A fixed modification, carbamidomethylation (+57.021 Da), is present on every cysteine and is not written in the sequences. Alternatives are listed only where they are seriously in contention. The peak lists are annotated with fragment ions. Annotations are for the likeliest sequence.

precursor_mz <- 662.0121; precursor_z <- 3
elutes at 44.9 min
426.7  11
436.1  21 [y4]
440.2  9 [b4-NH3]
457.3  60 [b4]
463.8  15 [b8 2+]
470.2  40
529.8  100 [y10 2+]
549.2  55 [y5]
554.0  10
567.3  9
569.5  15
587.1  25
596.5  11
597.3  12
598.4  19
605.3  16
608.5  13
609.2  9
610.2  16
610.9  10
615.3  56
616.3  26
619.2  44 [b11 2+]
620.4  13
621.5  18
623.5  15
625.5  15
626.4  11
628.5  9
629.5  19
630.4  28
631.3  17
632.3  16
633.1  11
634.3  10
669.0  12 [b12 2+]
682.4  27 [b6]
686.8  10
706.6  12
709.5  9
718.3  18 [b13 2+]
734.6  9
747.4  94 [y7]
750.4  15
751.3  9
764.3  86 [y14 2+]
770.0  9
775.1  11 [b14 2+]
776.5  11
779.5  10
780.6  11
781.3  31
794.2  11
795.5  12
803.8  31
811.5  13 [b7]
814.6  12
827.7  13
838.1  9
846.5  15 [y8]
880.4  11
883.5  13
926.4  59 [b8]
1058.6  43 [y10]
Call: KQSLPQEDPDVVVIDSSK
Posterior probability: 99%
Modified residues: none | Error: -0.8 ppm | Matched intensity: 48% | Observed mass: 1983.014 Da | Residues the ladder does not order: K1-L4, P5-Q6, P9-D10, D15-K18

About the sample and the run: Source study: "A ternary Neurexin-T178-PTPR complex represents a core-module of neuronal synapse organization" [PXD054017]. Species in the dataset: Mus musculus and Rattus norvegicus. Sample conditions: material: brain membrane fraction; treatment: affinity purification with anti-NRX3; method: Orbitrap Elite, CID top10. The protease used was trypsin. Fragments were measured at unit resolution, so match them within 0.5 m/z.